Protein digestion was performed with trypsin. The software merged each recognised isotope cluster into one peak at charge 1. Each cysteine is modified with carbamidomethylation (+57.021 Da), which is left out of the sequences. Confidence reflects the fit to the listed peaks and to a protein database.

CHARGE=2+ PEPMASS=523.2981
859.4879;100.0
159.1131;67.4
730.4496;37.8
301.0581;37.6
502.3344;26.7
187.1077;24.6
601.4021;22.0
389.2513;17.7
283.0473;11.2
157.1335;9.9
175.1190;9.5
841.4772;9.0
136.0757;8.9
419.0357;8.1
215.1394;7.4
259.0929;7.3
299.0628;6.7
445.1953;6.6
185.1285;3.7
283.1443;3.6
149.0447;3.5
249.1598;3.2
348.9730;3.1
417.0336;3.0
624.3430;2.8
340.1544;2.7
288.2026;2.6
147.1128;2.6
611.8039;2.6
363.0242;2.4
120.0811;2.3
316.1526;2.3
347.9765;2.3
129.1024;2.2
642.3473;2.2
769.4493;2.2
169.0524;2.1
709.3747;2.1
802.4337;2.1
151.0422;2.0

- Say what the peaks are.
  859.49 [y7] | 159.11 [a2] | 730.45 [y6] | 502.33 [y4] | 187.11 [b2] | 601.40 [y5] | 389.25 [y3] | 175.12 [y1] | 841.48 [y7-H2O] | 215.14 [IT internal] | 259.09 [EE internal] | 445.20 [b4] | 288.20 [y2] | 316.15 [b3]

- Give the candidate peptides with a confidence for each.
  SVEEVITIR (secure)